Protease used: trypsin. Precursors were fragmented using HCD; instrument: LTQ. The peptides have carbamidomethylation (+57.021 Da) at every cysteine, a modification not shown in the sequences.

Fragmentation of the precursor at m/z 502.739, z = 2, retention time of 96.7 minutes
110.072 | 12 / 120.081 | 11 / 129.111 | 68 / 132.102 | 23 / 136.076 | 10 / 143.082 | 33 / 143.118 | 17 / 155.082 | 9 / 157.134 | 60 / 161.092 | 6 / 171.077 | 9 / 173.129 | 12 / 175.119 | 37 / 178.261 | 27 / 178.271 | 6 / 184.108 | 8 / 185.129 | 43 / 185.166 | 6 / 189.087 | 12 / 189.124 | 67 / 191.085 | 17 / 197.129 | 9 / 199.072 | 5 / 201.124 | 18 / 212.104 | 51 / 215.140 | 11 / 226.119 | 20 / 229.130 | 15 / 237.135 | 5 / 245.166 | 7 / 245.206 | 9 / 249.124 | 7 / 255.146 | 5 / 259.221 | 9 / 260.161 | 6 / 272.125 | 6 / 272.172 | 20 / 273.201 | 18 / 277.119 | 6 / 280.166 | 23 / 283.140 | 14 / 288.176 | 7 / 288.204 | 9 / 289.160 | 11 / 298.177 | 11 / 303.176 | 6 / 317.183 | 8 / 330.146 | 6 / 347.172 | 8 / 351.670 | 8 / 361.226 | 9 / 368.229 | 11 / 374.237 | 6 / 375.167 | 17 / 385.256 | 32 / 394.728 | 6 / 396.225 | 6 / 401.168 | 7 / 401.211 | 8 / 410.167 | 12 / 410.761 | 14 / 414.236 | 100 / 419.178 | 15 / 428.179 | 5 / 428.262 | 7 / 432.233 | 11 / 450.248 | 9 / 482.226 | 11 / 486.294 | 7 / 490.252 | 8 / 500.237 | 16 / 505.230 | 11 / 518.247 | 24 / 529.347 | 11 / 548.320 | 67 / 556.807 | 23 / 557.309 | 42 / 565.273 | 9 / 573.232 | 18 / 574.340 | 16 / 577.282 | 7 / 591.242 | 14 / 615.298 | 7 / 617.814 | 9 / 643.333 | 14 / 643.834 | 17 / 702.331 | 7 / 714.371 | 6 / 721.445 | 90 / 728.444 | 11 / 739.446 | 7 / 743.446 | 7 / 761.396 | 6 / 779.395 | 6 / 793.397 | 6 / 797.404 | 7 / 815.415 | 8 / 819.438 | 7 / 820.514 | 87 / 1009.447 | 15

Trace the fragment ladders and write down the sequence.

Precursor at m/z 502.739 and 2+, hence neutral mass 1003.463 Da.

y series, reading in from the C-terminus, initial value water plus a proton (19.018):
y1 132.102: +113.084 = L/I
y2 189.124: +57.022 = G
y3 260.161: +71.037 = A
y4 317.183: +57.022 = G
y5 414.236: +97.053 = P
From the last y ion to the intact peptide (MH+): 590.23 = a gap that this step does not resolve

b-ion ladder, read starting at the N-terminus, from a single proton (1.007):
b ion 428.179: +427.172 = a gap that this step does not resolve
b ion 591.242: +163.063 = Y

The steps fix <gap 427.172>YPGAGL, where a mass stands for residues that they leave open. Leu and Ile weigh the same, so both are written L.

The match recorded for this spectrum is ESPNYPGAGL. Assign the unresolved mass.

ESPN weighs 427.170, for the gap of 427.172.
Its calculated mass is 1003.461 Da, and the precursor gives 1003.463.

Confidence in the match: 99%
Ions assigned:
ion	m/z
y1	132.102
y2	189.124
y3	260.161
y4	317.183
y5	414.236
b4	428.179
b5	591.242
b2-H2O	199.072
b4-H2O	410.167
b5-H2O	573.232
a2	189.087
imm. Y	136.076
Further peaks fit a co-eluting peptide: TSTEVPVTVA/2 at m/z 502.27, with b4 419.178, y5 486.294, b5 518.247, b6 615.298, b7 714.371, b8 815.415